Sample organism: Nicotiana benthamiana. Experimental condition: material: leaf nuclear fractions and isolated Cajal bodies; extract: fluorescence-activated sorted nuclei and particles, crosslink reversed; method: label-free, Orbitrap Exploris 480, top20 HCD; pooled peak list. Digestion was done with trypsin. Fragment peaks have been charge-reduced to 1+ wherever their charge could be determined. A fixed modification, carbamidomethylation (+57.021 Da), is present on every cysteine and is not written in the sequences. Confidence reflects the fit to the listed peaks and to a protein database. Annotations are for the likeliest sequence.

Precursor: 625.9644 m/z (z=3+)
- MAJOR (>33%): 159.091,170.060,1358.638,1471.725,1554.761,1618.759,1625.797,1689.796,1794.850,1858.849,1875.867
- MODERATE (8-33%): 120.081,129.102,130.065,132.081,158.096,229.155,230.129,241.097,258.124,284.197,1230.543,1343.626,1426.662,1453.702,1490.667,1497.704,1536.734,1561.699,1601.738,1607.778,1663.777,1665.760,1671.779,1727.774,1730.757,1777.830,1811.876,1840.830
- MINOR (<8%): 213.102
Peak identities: -
Proposed peptide: no reliable match